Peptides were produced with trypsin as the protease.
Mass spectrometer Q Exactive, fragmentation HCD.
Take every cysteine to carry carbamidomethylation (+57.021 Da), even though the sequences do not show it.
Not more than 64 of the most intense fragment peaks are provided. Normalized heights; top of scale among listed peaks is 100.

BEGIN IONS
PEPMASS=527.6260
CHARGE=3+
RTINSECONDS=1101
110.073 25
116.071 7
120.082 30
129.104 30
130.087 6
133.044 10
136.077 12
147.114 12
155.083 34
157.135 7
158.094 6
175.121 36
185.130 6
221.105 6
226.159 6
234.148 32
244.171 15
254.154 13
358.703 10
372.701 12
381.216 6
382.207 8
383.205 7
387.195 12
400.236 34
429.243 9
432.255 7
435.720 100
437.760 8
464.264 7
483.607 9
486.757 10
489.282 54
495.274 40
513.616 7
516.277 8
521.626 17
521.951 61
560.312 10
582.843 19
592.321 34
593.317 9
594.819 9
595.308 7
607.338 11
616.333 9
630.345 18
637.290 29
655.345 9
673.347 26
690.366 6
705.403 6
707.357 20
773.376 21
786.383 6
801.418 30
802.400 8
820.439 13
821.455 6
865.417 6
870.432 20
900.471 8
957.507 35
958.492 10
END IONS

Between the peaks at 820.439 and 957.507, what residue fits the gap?
The interval measures 137.068 and matches histidine (H), residue mass 137.059.

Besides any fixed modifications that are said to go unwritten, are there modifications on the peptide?
No modification to report.

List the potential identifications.
DRRPVHLDQAAFR - very high

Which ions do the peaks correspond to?
521.951 -> precursor-NH3+++, 489.282 -> y12+++, 495.274 -> b8++, 175.121 -> y1, 957.507 -> y8, 592.321 -> y5, 120.082 -> immonium F, 110.073 -> immonium H, 707.357 -> y6, 630.345 -> b11++, 521.626 -> precursor-H2O+++, 820.439 -> y7, 372.701 -> b6-NH3++, 607.338 -> b5-NH3, 486.757 -> b8-NH3++, 594.819 -> b10++, 429.243 -> b7-NH3++, 437.760 -> b7++, 464.264 -> y4, 158.094 -> y1-NH3, 690.366 -> int. PVHLDQ, 381.216 -> b6++